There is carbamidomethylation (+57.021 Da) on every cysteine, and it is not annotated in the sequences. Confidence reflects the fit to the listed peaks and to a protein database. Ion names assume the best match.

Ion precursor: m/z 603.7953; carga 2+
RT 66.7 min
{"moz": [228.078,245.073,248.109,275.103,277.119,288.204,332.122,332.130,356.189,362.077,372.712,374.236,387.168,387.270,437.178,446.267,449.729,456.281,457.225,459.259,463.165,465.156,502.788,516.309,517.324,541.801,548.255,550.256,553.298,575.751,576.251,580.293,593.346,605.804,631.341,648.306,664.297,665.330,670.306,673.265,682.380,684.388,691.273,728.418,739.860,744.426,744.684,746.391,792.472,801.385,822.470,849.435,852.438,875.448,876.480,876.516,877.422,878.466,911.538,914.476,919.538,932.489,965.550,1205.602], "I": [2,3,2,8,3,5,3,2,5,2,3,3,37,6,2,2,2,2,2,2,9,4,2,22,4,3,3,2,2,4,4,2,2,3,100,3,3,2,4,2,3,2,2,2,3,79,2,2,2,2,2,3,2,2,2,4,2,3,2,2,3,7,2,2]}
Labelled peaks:
288.204: y2 +LR
387.270: y3 +V
516.309: y4 +E
631.341: y5 +D
744.426: y6 +I
372.712: y6++
932.489: y8 +GM
275.103: b2 +[Glu->pyro-Glu]-EY
332.122: b3 +G
463.165: b4 +M
576.251: b5 +I
691.273: b6 +D
914.476: y8-H2O
673.265: b6-H2O
548.255: a5
Peptide candidates:
  [Glu->pyro-Glu]-EYGMIDEVLR (prob. 0.75)
Precursor neutral mass: 1205.576 Da

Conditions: The sample was prepared from Flavobacterium johnsoniae. Sample conditions: medium: CYE medium. Proteins were proteolysed with trypsin. The mass spectrometer was timsTOF Pro.